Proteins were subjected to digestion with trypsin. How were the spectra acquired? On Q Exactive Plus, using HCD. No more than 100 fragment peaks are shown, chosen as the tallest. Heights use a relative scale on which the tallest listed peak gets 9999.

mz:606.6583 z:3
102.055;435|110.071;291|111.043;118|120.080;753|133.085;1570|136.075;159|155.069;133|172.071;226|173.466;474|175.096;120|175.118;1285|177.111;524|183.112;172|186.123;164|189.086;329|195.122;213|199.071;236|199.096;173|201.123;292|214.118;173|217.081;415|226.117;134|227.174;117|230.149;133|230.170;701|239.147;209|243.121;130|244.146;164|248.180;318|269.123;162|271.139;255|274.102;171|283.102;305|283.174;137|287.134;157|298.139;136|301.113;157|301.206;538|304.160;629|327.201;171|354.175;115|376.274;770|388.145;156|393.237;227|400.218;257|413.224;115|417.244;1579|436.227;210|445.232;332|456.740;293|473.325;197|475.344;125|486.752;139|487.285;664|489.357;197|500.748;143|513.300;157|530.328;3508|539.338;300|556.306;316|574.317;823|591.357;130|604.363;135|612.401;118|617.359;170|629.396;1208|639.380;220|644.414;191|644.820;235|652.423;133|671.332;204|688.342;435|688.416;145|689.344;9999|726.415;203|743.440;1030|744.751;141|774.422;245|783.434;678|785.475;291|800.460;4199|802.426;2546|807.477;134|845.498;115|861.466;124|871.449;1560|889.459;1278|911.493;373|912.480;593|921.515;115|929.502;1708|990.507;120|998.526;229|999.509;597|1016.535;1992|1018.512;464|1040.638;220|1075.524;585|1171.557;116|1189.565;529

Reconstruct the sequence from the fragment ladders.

The 3+ precursor ion, m/z 606.6583, has neutral mass 1816.953 Da.

y ions, from the C-terminus, starting at water plus a proton (19.018):
y1 175.118: +156.100 = R
y2 304.160: +129.042 = E
y3 417.244: +113.084 = L/I
y4 530.328: +113.084 = L/I
y5 629.396: +99.068 = V
y6 743.440: +114.044 = N
y7 800.460: +57.020 = G
y8 929.502: +129.042 = E
y9 1016.535: +87.033 = S
MH+ minus the last y ion: 801.43 = an unassigned stretch

b ladder, starting at 1.007 for a proton, read from the N-terminus:
b1 301.206: +300.199 = A with the terminal +229.16
b2 487.285: +186.079 = W
b3 574.317: +87.032 = S
b4 689.344: +115.027 = D
b5 802.426: +113.082 = L/I
b6 889.459: +87.033 = S
b(n) 1075.524: +186.065 = possibly W, or A + D, or E + G (order not shown)
b(n) 1189.565: +114.041 = N

This spectrum was matched to (+229.16)-AWSDLSEGNVLLER, which has a computed mass of 1816.952 Da. The masses do not tell L from I, so that choice is not read from the ladders.

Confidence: 0.99
Marked peaks: 689.344 = b4, 800.460 = y7, 530.328 = y4, 802.426 = b5, 1016.535 = y9, 929.502 = y8, 417.244 = y3, 871.449 = b6-H2O, 175.118 = y1, 889.459 = b6, 629.396 = y5, 743.440 = y6, 574.317 = b3, 230.170 = intact tag, 783.434 = y7-NH3, 487.285 = b2, 304.160 = y2, 999.509 = y9-NH3, 912.480 = y8-NH3, 1075.524 = b8, 301.206 = b1, 1189.565 = b9, 102.055 = imm(E), 217.081 = int. SE, 911.493 = y8-H2O, 189.086 = int. SE-CO, 556.306 = b3-H2O, 283.102 = int. EGN-H2O, 456.740 = y8-NH3^2, 201.123 = int. LS, 400.218 = y3-NH3, 271.139 = int. GNV, 199.071 = int. SE-H2O, 998.526 = y9-H2O, 172.071 = int. GN, 671.332 = b4-H2O, 726.415 = y6-NH3, 214.118 = int. NV, 183.112 = int. LS-H2O, 274.102 = int. SEG, 327.201 = int. NVL, 186.123 = int. NV-CO, 513.300 = y4-NH3, 287.134 = y2-NH3, 301.113 = int. EGN, 388.145 = int. SEGN, 861.466 = a6, 227.174 = int. LL, 1171.557 = b9-H2O